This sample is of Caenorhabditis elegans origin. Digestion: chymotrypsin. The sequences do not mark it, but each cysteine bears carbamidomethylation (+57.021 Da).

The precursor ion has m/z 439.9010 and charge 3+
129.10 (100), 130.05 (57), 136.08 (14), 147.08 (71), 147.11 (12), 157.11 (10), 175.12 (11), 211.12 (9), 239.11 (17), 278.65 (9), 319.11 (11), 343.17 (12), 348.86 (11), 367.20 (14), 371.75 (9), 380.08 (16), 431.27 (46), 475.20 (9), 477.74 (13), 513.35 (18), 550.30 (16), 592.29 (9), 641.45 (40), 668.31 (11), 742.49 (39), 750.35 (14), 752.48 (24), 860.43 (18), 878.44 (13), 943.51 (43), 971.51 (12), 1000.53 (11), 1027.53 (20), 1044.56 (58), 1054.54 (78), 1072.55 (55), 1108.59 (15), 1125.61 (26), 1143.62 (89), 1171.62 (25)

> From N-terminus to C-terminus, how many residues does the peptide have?
The peptide is 11 residues long.

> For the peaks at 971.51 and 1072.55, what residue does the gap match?
Between the peaks lies a gap of 101.04, matching threonine (T), for which the residue mass is 101.05.

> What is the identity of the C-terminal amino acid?
Q = glutamine.

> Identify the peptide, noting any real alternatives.
RNREEKSATVQ, probability 99%

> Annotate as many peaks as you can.
y1 +Q 147.08, b4++ 278.65, b5++ +E 343.17, b8 +KSA 971.51, b9 +T 1072.55, b10 +V 1171.62, y1-NH3 130.05, b5-NH3 668.31, b8-NH3++ 477.74, b9-H2O 1054.54, a8 943.51, a9 1044.56, a10 1143.62

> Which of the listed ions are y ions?
y1.

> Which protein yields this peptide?
Non-structural maintenance of chromosomes element 4 (nse-4, Q9XTV3), residues 32 to 42.